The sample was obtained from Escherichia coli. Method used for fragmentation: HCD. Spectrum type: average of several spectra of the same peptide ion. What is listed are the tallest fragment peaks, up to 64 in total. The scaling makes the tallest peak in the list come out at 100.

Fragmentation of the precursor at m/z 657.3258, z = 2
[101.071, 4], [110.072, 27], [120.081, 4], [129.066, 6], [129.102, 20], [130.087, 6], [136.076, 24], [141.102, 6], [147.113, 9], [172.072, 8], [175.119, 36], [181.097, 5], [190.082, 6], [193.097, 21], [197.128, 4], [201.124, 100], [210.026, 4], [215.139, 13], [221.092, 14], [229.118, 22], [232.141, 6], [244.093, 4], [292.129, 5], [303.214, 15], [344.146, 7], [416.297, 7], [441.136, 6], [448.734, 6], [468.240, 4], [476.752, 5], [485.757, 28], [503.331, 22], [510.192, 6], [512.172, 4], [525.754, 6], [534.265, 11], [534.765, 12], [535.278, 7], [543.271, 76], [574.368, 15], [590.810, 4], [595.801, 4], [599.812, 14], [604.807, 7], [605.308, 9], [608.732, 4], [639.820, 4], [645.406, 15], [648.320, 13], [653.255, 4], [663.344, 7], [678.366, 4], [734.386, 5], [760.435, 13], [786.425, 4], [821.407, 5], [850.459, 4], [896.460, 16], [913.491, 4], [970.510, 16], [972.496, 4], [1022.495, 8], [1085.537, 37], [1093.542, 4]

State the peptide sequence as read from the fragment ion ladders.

The precursor sits at m/z 657.3258 with charge 2+, so the neutral mass is 1312.637 Da.

y ladder, starting at 19.018 for water plus a proton, read from the C-terminus:
y1 175.119: +156.101 = R
y2 303.214: +128.095 = K
y3 416.297: +113.083 = L/I
y4 503.331: +87.034 = S
y5 574.368: +71.037 = A
y6 645.406: +71.038 = A
y7 760.435: +115.029 = D
y8 913.491: +153.056 = H(+15.99)
y9 970.510: +57.019 = G
y10 1085.537: +115.027 = D
The gap from the last y ion to the whole peptide (MH+) is 228.11, which corresponds to a gap that may be D + L/I, or E + V, or M + P (this step gives no order)

b ions read from the N-terminal end; the starting point is a proton (1.007):
b2 229.118: +228.111 = a gap that may be D + L/I, or E + V, or M + P (this step gives no order)
b3 344.146: +115.028 = D

Sequence with mass gaps: [228.111]DGH[Oxidation]DAASLKR. I and L are not distinguished.

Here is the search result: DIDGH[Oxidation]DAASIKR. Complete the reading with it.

- DI: calculated 228.111, observed 228.111
Total: 1312.637 Da calculated, 1312.637 Da from the precursor.

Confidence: almost certain, 99%
Explained peaks: 201.12: a2, 543.27: y10++, 1085.54: y10, 175.12: y1, 485.76: y9++, 110.07: imm H, 503.33: y4, 229.12: b2, 970.51: y9, 896.46: y8-NH3, 645.41: y6, 303.21: y2, 574.37: y5, 599.81: y11++, 648.32: precursor-H2O++, 760.44: y7, 534.77: y10-H2O++ iso1, 534.27: y10-H2O++, 344.15: b3, 416.30: y3, 441.14: internal DGH[Oxidation]D, 448.73: y8-NH3++, 476.75: y9-H2O++, 913.49: y8, 590.81: y11-H2O++